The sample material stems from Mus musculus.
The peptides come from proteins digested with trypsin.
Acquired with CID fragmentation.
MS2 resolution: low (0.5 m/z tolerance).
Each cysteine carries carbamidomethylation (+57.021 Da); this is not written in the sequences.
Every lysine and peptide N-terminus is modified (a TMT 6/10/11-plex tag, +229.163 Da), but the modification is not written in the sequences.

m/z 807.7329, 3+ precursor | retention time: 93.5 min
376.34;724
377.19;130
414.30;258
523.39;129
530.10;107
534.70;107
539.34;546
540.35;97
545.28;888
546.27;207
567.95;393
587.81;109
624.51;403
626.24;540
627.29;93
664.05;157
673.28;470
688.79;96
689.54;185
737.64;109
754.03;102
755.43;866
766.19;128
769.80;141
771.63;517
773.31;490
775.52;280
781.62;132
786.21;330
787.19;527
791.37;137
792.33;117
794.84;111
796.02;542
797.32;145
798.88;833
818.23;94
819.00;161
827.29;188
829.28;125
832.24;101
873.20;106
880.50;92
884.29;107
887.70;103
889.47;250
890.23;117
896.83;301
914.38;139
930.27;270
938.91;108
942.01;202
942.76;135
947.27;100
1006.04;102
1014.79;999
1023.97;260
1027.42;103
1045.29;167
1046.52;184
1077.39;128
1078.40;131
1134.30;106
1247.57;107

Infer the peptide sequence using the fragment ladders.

With a charge of 3+, the precursor at m/z 807.7329 amounts to 2420.177 Da as a neutral molecule.

y ions read from the C-terminal end; the starting point is water plus a proton (19.018):
y1 376.34: +357.32 = K(+229.16)
y2 539.34: +163.00 = Y
y3 626.24: +86.90 = S
y4 786.21: +159.97 = C(+57.02)
y5 873.20: +86.99 = S
y6 930.27: +57.07 = G
y7 1045.29: +115.02 = D
Final y -> MH+: 1375.89 = unidentified residues

b ladder from the N-terminus, baseline proton = 1.007:
b2 414.30: +413.29 = maybe A + L/I, or P + S, after taking off the terminal +229.16; order not shown
b3 545.28: +130.98 = M
b ion 827.29: +282.01 = unidentified residues
b ion 914.38: +87.09 = S
b ion 1077.39: +163.01 = Y
b ion 1134.30: +56.91 = G
b ion 1247.57: +113.27 = L/I

Between the cleavages of b 1247.57 and y 1045.29, by the precursor mass: 129.33 = E

Putting the steps together: <gap 413.29>M<gap 282.01>SYGLEDGSCSYK. This is not a full sequence. I and L are not distinguished.

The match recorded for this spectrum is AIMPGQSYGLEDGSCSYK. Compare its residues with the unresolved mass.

The gap of 413.29 is [TMT6plex]-AI, calculated 413.284.
The gap of 282.01 is PGQ, calculated 282.133.
Peptide mass: 2420.176 Da (calculated).

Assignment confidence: high, 99%
Fragment assignments: 376.34 y1; 377.19 y1 M+1; 414.30 b2; 523.39 y7^2; 539.34 y2; 540.35 y2 M+1; 545.28 b3; 546.27 b3 M+1; 567.95 b9^2; 587.81 y8^2; 624.51 b10^2; 626.24 y3; 627.29 y3 M+1; 673.28 y10^2; 688.79 b11^2; 786.21 y4; 818.23 b14^2; 827.29 b6; 873.20 y5; 889.47 b15-H2O^2; 914.38 b7; 930.27 y6; 938.91 y15^2; 942.01 b16^2; 1027.42 y7-H2O; 1045.29 y7; 1077.39 b8; 1134.30 b9; 1247.57 b10